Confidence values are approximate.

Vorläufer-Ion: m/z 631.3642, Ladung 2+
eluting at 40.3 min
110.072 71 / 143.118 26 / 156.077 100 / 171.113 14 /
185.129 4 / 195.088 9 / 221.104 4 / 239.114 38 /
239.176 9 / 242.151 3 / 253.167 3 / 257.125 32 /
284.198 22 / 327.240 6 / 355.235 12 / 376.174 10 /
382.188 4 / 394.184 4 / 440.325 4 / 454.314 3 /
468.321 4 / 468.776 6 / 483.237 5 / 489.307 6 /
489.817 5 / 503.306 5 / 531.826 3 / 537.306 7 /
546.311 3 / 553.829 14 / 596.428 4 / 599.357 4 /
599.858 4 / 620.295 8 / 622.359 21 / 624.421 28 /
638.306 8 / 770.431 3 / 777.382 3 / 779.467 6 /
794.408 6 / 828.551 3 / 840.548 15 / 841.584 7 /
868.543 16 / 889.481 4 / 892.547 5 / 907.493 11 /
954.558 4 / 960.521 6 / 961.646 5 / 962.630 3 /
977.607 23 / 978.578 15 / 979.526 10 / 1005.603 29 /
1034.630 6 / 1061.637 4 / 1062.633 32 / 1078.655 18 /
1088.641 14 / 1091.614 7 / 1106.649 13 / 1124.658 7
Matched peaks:
110.072 imm H
143.118 a2
156.077 y1
171.113 b2
185.129 LA internal
239.114 y2-H2O
257.125 y2
284.198 b3
327.240 a4
355.235 b4
376.174 y3-H2O
382.188 PFH internal
394.184 y3
440.325 a5
454.314 LALR internal
468.321 b5
483.237 PFHT internal
503.306 b9++
537.306 y9-H2O++
546.311 y9++
553.829 b10++
596.428 a6
620.295 y5-H2O
622.359 precursor-H2O++
624.421 b6
638.306 y5
777.382 y6-NH3
794.408 y6
840.548 a8
868.543 b8
889.481 y7-H2O
907.493 y7
960.521 y8-H2O
977.607 a9
1005.603 b9
1078.655 a10
1088.641 b10-H2O
1091.614 y9
1106.649 b10
Possible sequences: {"GLLALRPFHTH": "99%"}
Bonds covered: 8 of 10
Protein match: Phosphoethanolamine/phosphocholine phosphatase (PHOSPHO1, Q8TCT1)
Species: Homo sapiens
Neutral mass: 1260.714 Da
Residues the ladder does not order: G1-L2, P7-F8

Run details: The specimen is from Homo sapiens. Note that fragmentation was by HCD.